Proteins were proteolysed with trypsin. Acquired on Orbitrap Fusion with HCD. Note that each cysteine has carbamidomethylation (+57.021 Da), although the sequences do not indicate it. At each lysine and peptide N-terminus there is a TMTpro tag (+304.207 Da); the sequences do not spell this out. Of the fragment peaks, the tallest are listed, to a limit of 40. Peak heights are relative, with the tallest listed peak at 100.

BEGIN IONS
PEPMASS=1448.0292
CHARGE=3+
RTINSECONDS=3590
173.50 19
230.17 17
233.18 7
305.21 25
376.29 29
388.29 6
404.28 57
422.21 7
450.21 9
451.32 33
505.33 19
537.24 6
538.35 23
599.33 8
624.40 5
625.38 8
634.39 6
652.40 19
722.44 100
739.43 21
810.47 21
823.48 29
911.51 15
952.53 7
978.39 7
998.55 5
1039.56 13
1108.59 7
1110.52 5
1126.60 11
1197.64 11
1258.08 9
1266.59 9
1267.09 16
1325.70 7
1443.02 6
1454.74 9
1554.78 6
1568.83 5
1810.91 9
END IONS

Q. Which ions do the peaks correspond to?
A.
* 722.44 = y4
* 404.28 = b1
* 451.32 = y1
* 823.48 = y5
* 376.29 = a1
* 305.21 = cleaved tag
* 538.35 = y2
* 810.47 = b5
* 739.43 = b4
* 652.40 = b3
* 505.33 = b2
* 1267.09 = y20^2 M+1
* 911.51 = b6
* 1039.56 = y7
* 1126.60 = b8
* 1197.64 = b9
* 1266.59 = y20^2
* 1810.91 = b14
* 450.21 = PSQH internal
* 1258.08 = y20-NH3^2
* 1454.74 = b11
* 625.38 = y3
* 1325.70 = b10
* 1108.59 = b8-H2O
* 952.53 = y6
* 537.24 = PSQHS internal
* 634.39 = b3-H2O
* 1554.78 = y12
* 624.40 = a3
* 998.55 = b7
* 1110.52 = y17^2

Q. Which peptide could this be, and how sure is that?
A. {"VTFSATSQAQELQDPSQHSYYDSGLEESETPSSK": 0.99}

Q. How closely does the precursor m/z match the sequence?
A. theoretical_mz=1448.0304; error=-0.8 ppm.

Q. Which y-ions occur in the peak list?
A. y1, y2, y3, y4, y5, y6, y7, y12, y17 and y20.

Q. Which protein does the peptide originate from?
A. Protocadherin 1 (Pcdh1, A0A8I5XVV3), residues 1032 to 1065.

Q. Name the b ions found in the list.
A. b1, b2, b3, b4, b5, b6, b7, b8, b9, b10, b11 and b14.